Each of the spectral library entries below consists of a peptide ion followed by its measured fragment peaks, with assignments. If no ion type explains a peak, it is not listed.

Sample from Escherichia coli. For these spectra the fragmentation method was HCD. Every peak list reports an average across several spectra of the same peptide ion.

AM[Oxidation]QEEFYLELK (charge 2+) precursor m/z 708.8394
101.071 41 immonium Q
102.055 38 immonium E
120.081 100 immonium F
129.102 85 y1-H2O
130.086 56 y1-NH3
136.076 83 immonium Y
147.113 99 y1
155.082 51 b2-CH4SO
219.080 54 b2
260.197 69 y2
283.142 29 b3-CH4SO
347.139 15 b3
371.229 38 y3-H2O
387.152 21 internal-QEE
389.240 29 y3
406.158 15 internal-EEF
406.202 17 internal-YLE
440.182 15 internal-EFY
502.324 35 y4
665.388 26 y5
812.458 19 y6
941.502 19 y7
1070.545 18 y8
1181.581 16 y9-NH3
Confidence: almost certain, 99%

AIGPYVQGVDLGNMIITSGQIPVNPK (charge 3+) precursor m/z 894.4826
185.129 3 b2
189.087 4 internal-TS
197.128 7 internal-PV
199.180 4 internal-II-CO
215.139 6 internal-IT
226.155 4 y2-H2O
227.175 3 internal-II
242.150 3 b3
244.166 30 y2
263.139 6 internal-YV
273.119 6 internal-SGQ
318.145 5 internal-GPY
341.182 7 y3-NH3
358.209 22 y3
374.167 9 internal-TSGQ
417.214 4 internal-GPYV
474.271 4 a5
488.253 7 internal-PYVQ
502.263 5 b5
537.303 8 y5-NH3
554.330 100 y5
573.341 6 a6
601.335 18 b6
667.413 17 y6
729.393 12 b7
730.408 7 b7 isotope
795.477 7 y7
796.471 3 y7 isotope
852.494 34 y8
885.480 13 b9
939.526 31 y9
1000.509 12 b10
1023.552 3 y10-NH3
1040.573 50 y10
1113.594 7 b11
1153.657 41 y11
1170.617 9 b12
1266.738 8 y12
1284.659 30 b13
1398.678 5 b14-NH3
1415.700 23 b14
1528.784 7 b15
Confidence: almost certain, 99%